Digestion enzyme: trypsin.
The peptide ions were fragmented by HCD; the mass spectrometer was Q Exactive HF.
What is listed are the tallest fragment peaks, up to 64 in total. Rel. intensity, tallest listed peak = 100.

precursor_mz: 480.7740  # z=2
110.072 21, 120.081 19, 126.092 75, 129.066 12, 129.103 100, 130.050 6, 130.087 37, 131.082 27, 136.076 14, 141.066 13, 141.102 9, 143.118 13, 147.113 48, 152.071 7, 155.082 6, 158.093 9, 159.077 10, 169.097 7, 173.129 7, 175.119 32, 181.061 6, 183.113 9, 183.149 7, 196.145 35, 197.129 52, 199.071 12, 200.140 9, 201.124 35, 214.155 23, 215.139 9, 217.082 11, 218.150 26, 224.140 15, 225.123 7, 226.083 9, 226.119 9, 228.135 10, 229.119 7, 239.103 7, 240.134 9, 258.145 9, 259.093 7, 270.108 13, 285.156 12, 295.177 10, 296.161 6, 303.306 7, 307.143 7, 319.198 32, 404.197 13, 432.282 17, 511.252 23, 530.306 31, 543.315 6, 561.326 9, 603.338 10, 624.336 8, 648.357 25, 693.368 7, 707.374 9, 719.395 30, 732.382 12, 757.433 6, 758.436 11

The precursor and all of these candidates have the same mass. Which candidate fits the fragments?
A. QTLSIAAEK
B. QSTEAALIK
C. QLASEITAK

The answer is C. Count the b and y ions that match: 2 for A, 1 for B and 7 for C.

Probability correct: 99%
Interpreted peaks:
y1-H2O+	129.10
y1-NH3+	130.09
y1+	147.11
y2-H2O+	200.14
y2-NH3+	201.12
a2+	214.16
y2+	218.15
b2-H2O+	224.14
b2-NH3+	225.12
b3-H2O+	295.18
b3-NH3+	296.16
y3+	319.20
y4+	432.28
b5-H2O+	511.25
y5-H2O+	543.32
y5+	561.33
b6-H2O+	624.34
y6+	648.36
y7+	719.40